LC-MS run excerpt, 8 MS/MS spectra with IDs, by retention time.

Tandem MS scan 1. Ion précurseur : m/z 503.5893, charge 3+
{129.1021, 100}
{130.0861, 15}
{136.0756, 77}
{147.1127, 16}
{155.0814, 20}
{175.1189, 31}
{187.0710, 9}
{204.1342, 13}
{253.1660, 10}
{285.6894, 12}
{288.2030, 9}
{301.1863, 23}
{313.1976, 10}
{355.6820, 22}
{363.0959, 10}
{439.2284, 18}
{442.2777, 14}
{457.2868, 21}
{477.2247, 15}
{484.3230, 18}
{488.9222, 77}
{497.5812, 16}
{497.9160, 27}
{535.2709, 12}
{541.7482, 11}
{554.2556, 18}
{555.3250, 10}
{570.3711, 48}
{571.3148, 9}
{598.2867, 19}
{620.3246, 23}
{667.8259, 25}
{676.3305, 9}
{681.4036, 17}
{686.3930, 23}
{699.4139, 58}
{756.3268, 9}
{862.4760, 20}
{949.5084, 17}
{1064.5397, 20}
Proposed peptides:
  [Carbamyl]-KLC[Carbamidomethyl]DSYEIRPGK - 99%
Mods: carbamylation on the N-terminus and carbamidomethylation on C3; Mass error: +0.5 ppm; Cleavages seen: 9 of 11; Measured neutral mass: 1507.746 Da; Stretches of unproven order: K1-C3
Peak annotations: y1-H2O+ at 129.10; y1-NH3+ at 130.09; Imm-Y at 136.08; y1+ at 147.11; internal PG at 155.08; y2+ at 204.13; y5++ at 285.69; y3+ at 301.19; internal C[Carbamidomethyl]DS at 363.10; y4+ at 457.29; prec-H2O+++ at 497.58; prec-NH3+++ at 497.92; y5+ at 570.37; y6-H2O+ at 681.40; y6+ at 699.41; y7+ at 862.48; y8+ at 949.51; y9+ at 1064.54

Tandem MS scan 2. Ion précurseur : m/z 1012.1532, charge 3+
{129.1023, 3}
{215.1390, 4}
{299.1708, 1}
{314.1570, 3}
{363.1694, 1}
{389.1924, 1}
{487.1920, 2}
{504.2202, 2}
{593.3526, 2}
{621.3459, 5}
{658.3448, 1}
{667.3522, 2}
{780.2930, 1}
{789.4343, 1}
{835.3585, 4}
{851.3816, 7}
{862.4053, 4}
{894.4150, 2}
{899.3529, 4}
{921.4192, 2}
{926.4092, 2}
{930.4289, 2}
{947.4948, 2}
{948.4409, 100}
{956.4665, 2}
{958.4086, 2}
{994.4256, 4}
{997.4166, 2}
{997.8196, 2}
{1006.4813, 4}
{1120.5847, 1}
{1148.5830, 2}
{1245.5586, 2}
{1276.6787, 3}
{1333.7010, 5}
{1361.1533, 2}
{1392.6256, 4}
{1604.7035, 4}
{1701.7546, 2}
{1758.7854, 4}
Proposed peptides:
  [Carbamyl]-NRPPLPAGTNSKGPPDFSSDEEREPTPV - 90%
Mods: carbamylation on the N-terminus; Mass error: -1.7 ppm; Cleavages seen: 12 of 27; Measured neutral mass: 3033.438 Da; Stretches of unproven order: N1-R2, P3-L5, P6-A7, G8-T9, N10-S11, P15-D16, S18-D20, E21-T26, P27-V28
Peak annotations: y2+ at 215.14; b2+ at 314.16; a5+ at 593.35; b5+ at 621.35; b13-H2O++ at 658.34; b13++ at 667.35; b7+ at 789.43; y15++ at 851.38; b9+ at 947.49; y8+ at 956.47; prec-NH3+++ at 1006.48; a11+ at 1120.58; b11+ at 1148.58; y11+ at 1245.56; b12+ at 1276.68; b13+ at 1333.70; y26++ at 1361.15; y12+ at 1392.63; y14+ at 1604.70; y15+ at 1701.75; y16+ at 1758.79

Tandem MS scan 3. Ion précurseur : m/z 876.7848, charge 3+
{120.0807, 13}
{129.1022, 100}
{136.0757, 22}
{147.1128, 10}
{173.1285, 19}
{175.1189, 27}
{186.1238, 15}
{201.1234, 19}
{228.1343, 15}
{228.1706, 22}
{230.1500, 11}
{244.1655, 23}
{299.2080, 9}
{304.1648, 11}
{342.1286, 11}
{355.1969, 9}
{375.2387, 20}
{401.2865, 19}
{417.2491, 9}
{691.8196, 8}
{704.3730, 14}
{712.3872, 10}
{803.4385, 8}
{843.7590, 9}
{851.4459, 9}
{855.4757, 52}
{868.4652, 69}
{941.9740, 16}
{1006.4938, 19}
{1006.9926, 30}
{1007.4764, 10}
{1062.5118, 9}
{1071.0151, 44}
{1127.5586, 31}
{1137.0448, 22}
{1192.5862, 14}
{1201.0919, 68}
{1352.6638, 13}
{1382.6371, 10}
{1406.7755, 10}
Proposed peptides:
  VKFIEEQFEQYLRDESGLNRK - 90%
Mods: none; Mass error: -0.7 ppm; Cleavages seen: 8 of 20; Measured neutral mass: 2627.333 Da; Stretches of unproven order: Q7-D14, E15-R20
Peak annotations: Imm-F at 120.08; y1-H2O+ at 129.10; Imm-Y at 136.08; y1+ at 147.11; b2+ at 228.17; b3+ at 375.24; y7+ at 803.44; y20+++ at 843.76; y15++ at 941.97; y16++ at 1006.49; y16++ isotope at 1006.99; y17-NH3++ at 1062.51; y17++ at 1071.02; y18++ at 1127.56; y19-NH3++ at 1192.59; y19++ at 1201.09

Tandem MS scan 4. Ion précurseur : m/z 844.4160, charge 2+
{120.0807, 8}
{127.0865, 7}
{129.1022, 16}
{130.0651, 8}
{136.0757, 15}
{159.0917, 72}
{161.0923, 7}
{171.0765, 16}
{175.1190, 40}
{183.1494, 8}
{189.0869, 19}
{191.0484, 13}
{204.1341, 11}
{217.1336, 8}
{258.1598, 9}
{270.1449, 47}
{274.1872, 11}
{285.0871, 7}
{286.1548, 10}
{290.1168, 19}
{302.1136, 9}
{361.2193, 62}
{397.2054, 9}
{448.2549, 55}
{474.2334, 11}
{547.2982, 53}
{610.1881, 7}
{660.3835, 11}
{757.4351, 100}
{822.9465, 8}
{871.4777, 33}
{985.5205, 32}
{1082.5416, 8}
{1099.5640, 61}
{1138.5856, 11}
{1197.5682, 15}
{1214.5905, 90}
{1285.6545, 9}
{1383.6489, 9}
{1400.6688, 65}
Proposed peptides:
  STVWDNNNPIWSVR - 99%
Mods: none; Mass error: +3.6 ppm; Cleavages seen: 12 of 13; Measured neutral mass: 1686.817 Da; Stretches of unproven order: S1-T2
Peak annotations: Imm-W at 159.09; a2+ at 161.09; b2-H2O+ at 171.08; y1+ at 175.12; b2+ at 189.09; internal VW-CO at 258.16; b3-H2O+ at 270.14; y2+ at 274.19; internal VW at 286.15; internal WD at 302.11; y3+ at 361.22; b4+ at 474.23; y4+ at 547.30; y5+ at 660.38; y6+ at 757.44; y7+ at 871.48; y8+ at 985.52; y9-NH3+ at 1082.54; y9+ at 1099.56; y10-NH3+ at 1197.57; y10+ at 1214.59; y11-NH3+ at 1383.65; y11+ at 1400.67

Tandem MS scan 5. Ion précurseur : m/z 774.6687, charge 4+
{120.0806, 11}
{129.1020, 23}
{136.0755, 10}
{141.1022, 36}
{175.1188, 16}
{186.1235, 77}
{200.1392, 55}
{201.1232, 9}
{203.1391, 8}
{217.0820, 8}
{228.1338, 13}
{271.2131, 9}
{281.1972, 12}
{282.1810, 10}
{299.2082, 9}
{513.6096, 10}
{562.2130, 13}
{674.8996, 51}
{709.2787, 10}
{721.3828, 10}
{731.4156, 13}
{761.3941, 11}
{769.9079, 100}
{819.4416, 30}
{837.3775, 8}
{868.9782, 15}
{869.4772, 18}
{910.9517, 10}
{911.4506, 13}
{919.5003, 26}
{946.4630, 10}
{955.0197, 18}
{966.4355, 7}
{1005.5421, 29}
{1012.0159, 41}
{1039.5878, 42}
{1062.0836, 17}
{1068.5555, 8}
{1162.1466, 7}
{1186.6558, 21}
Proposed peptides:
  NISETDLSLLTATVVPPSGREEPC[Carbamidomethyl]LLKR - 90%
Mods: carbamidomethylation on C24; Mass error: +4.0 ppm; Cleavages seen: 11 of 27; Measured neutral mass: 3094.646 Da; Stretches of unproven order: N1-I2, S3-L7, S8-L9, P17-K27
Peak annotations: y1+ at 175.12; a2+ at 200.14; internal IS at 201.12; internal SE at 217.08; b2+ at 228.13; y13+++ at 513.61; y12++ at 721.38; y13-NH3++ at 761.39; y13++ at 769.91; y14++ at 819.44; y15++ at 868.98; y15++ isotope at 869.48; y16++ at 919.50; y17++ at 955.02; y18++ at 1005.54; y19++ at 1062.08; b10-H2O+ at 1068.56; y21++ at 1162.15

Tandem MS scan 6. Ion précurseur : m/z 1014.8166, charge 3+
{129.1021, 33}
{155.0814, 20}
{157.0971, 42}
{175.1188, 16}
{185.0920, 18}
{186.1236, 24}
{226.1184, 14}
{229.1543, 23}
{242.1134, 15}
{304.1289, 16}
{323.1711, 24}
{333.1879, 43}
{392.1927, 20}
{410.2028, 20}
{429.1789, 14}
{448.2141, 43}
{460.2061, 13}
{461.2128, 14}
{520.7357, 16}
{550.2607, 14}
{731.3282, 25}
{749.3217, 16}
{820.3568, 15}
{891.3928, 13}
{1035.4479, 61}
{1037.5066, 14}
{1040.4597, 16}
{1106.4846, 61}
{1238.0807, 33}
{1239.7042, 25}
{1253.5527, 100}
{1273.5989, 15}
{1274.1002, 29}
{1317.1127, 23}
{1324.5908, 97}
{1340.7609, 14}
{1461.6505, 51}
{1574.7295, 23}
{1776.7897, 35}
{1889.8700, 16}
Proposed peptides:
  SPGPASAGGSAEALLSDLHAFAGSAAWDDSAR - 99%
Mods: none; Mass error: +5.4 ppm; Cleavages seen: 21 of 31; Measured neutral mass: 3041.428 Da; Stretches of unproven order: S1-P2, P4-A5, G8-E12, S16-D17, G23-S24, W27-D28, S30-A31
Peak annotations: internal PG at 155.08; a2+ at 157.10; y1+ at 175.12; b2+ at 185.09; internal GPA at 226.12; b3+ at 242.11; internal PGPA at 323.17; y3+ at 333.19; b5-H2O+ at 392.19; b5+ at 410.20; y4+ at 448.21; b7-H2O+ at 550.26; y14++ at 731.33; y6+ at 749.32; y7+ at 820.36; y8+ at 891.39; y10+ at 1035.45; y20++ at 1037.51; b13+ at 1040.46; y11+ at 1106.48; y25++ at 1238.08; y12+ at 1253.55; y26++ at 1273.60; y26++ isotope at 1274.10; y27++ at 1317.11; y13+ at 1324.59; y14+ at 1461.65; y15+ at 1574.73; y17+ at 1776.79; y18+ at 1889.87

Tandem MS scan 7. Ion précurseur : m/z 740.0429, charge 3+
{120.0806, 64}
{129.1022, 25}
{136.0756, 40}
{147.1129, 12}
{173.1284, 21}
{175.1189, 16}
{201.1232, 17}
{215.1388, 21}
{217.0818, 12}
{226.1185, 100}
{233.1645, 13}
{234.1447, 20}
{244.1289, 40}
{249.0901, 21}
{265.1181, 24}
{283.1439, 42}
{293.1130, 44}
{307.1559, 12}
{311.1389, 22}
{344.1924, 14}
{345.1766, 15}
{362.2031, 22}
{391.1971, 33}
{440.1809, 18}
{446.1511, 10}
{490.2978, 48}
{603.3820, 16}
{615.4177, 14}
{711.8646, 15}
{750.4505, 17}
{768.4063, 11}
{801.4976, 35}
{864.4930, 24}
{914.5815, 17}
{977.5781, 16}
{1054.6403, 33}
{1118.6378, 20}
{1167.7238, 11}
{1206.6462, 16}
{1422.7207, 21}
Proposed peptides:
  [Carbamyl]-SLFYELSENDLNFIKQSK - 99%
Mods: carbamylation on the N-terminus; Mass error: +5.2 ppm; Cleavages seen: 13 of 17; Measured neutral mass: 2217.107 Da; Stretches of unproven order: S1-L2, Y4-E5, S7-E8, N9-D10
Peak annotations: Imm-F at 120.08; y1-H2O+ at 129.10; Imm-Y at 136.08; y1+ at 147.11; internal LS-CO at 173.13; internal LS at 201.12; internal SE at 217.08; b2-H2O+ at 226.12; y2+ at 234.14; b2+ at 244.13; internal YE-CO at 265.12; internal FY-CO at 283.14; internal YE at 293.11; internal FY at 311.14; y3-H2O+ at 344.19; y3-NH3+ at 345.18; y3+ at 362.20; b3+ at 391.20; internal FYE at 440.18; internal SEND at 446.15; y4+ at 490.30; y5+ at 603.38; y12++ at 711.86; y6+ at 750.45; y13++ at 768.41; y7+ at 864.49; y8+ at 977.58; y10+ at 1206.65; y12+ at 1422.72

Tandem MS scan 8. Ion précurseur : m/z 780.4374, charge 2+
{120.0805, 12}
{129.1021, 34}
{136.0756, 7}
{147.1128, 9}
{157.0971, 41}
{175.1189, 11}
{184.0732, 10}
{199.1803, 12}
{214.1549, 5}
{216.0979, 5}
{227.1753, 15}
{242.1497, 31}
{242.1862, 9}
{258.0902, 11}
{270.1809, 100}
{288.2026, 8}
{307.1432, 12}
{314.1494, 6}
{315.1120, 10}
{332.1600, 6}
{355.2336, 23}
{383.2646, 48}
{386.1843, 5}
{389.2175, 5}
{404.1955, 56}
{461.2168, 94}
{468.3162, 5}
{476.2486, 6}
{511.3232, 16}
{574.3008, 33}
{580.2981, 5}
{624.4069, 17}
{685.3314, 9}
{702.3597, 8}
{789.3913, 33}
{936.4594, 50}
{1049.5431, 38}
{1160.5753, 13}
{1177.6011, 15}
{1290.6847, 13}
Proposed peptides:
  [Carbamyl]-LILQLFSQIGPC[Carbamidomethyl]K - 99%
Mods: carbamylation on the N-terminus and carbamidomethylation on C12; Mass error: +3.9 ppm; Cleavages seen: 12 of 12; Measured neutral mass: 1558.860 Da; Stretches of unproven order: none
Peak annotations: Imm-F at 120.08; a1+ at 129.10; y1+ at 147.11; b1+ at 157.10; internal IL-CO at 199.18; internal LQ-CO at 214.15; internal SQ at 216.10; internal IL at 227.18; internal LQ at 242.15; a2+ at 242.19; internal PC[Carbamidomethyl] at 258.09; b2+ at 270.18; y2+ at 307.14; internal GPC[Carbamidomethyl] at 315.11; internal ILQ at 355.23; b3+ at 383.26; y3-H2O+ at 386.18; internal QLF at 389.22; y3+ at 404.20; y4+ at 461.22; internal ILQL at 468.32; internal QLFS at 476.25; b4+ at 511.32; y5+ at 574.30; y10-H2O++ at 580.30; b5+ at 624.41; y6-NH3+ at 685.33; y6+ at 702.36; y7+ at 789.39; y8+ at 936.46; y9+ at 1049.54; y10-NH3+ at 1160.58; y10+ at 1177.60; y11+ at 1290.68

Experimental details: The sample comes from Homo sapiens. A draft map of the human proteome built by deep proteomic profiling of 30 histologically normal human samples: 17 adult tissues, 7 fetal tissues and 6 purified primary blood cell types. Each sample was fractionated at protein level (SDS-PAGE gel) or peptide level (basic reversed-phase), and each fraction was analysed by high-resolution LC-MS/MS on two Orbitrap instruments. Sample conditions: clinical group: histologically normal; time: adult; material: natural killer cells; extract: basic reversed-phase peptide fractionation; method: basic reversed-phase fractionation, LTQ Orbitrap Elite; fraction: 22. The data were collected using HCD fragmentation.